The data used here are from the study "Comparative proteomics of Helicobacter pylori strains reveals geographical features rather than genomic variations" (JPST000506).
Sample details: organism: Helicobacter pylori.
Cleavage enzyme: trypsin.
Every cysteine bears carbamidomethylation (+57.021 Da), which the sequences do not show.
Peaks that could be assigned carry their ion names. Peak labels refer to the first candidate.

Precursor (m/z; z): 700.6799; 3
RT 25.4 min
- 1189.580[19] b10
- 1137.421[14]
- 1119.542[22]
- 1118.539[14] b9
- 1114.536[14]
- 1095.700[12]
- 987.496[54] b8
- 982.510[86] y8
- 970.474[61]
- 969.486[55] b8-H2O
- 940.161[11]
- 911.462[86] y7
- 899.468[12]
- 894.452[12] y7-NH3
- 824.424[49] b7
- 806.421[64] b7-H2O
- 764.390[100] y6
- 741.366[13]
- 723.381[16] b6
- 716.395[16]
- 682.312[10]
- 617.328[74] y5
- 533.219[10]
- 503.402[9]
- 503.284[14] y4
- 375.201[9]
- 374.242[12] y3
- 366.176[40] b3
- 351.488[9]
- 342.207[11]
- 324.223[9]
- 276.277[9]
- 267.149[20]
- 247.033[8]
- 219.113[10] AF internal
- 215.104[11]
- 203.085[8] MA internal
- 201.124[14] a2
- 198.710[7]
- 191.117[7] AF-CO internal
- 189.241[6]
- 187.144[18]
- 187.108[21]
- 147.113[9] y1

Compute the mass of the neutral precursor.
Neutral mass = 3 × (m/z − 1.00728) = 2099.018 Da.

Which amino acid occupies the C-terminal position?
Lysine (K)

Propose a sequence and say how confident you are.
DLHPFLTYMAFFNENLK
How sure: firm, 99%

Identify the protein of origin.
HrgA protein (HGK51_04165, A0ABD7CCY7, Helicobacter pylori), residues 107 to 123; it is shared, with other genes numbering 1.